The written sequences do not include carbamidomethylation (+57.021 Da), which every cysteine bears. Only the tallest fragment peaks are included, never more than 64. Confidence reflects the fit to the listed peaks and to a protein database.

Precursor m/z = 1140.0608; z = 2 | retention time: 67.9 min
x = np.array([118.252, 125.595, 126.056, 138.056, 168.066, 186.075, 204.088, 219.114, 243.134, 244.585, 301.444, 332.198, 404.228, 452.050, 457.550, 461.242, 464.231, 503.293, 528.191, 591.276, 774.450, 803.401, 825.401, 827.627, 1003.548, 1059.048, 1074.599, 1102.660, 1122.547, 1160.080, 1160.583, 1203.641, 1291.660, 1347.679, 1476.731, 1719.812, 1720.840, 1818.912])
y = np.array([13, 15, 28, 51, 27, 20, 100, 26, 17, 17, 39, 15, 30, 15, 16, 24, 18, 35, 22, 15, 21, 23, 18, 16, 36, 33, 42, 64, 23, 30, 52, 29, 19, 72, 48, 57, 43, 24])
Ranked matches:
#1 AFLEVNEEGSEASAATAVVATGR: 0.99
Mods: none; Chemical formula: C96H155N27O37; Cleavages seen: 12 of 22; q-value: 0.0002; Protein match: Antithrombin-III (serpinc1, Q8AYE3); Position in protein: 388-410; Taxon: Danio rerio
What each peak is:
ion	m/z
b2	219.11
int LE	243.13
b3	332.20
y4	404.23
b4	461.24
y5	503.29
y8	774.45
b7	803.40
y11	1003.55
y12	1074.60
y13	1203.64
y15	1347.68
y16	1476.73
y18	1719.81
y19	1818.91

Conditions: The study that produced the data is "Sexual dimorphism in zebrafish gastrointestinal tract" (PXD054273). Biological source: Danio rerio. Proteolysis: trypsin. Instrument: Q Exactive HF; fragmentation: HCD.